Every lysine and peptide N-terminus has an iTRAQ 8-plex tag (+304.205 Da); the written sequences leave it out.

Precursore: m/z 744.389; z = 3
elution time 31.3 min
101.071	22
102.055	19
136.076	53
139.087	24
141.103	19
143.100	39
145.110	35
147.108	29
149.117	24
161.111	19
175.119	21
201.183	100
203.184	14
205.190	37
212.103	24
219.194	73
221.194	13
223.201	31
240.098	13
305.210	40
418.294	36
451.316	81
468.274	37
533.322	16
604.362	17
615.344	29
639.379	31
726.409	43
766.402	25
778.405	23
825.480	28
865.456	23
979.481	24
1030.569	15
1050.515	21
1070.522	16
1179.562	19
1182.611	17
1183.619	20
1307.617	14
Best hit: YFYSNAEQVVSGMK, confident
Formula: C87[13C]14H155N23[15N]2O29S | Share of listed intensity explained: 41% | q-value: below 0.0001 | Protein: Thioredoxin domain-containing protein 12 (A0A3Q1FWS5) | Position in protein: 140-153 | Protein's organism: Acanthochromis polyacanthus | Observed mass: 2230.145 Da | Stretches of unproven order: S4-N5, G12-M13
Annotation:
101.071	22 = imm(Q)
102.055	19 = imm(E)
136.076	53 = imm(Y)
139.087	24 = unknown
141.103	19 = unknown
143.100	39 = unknown
145.110	35 = unknown
147.108	29 = unknown
149.117	24 = unknown
161.111	19 = unknown
175.119	21 = unknown
201.183	100 = unknown
203.184	14 = unknown
205.190	37 = unknown
212.103	24 = unknown
219.194	73 = unknown
221.194	13 = unknown
223.201	31 = unknown
240.098	13 = unknown
305.210	40 = cleaved tag
418.294	36 = unknown
451.316	81 = y1
468.274	37 = b1
533.322	16 = unknown
604.362	17 = unknown
615.344	29 = b2
639.379	31 = y3
726.409	43 = y4
766.402	25 = unknown
778.405	23 = b3
825.480	28 = y5
865.456	23 = unknown
979.481	24 = b5
1030.569	15 = unknown
1050.515	21 = b6
1070.522	16 = unknown
1179.562	19 = b7
1182.611	17 = unknown
1183.619	20 = unknown
1307.617	14 = b8

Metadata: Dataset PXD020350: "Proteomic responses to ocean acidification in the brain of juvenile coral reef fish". Sample organism: Acanthochromis polyacanthus. The sample: material: whole brain; time: juvenile, 5 weeks old; extract: protein, tryptic peptides, SCX fractionated; mixed channels: control and elevated CO2 (short-term, long-term, inter-generational) for sensitive and tolerant parental phenotypes. Digestion was done with trypsin. For these measurements the instrument was Q Exactive HF.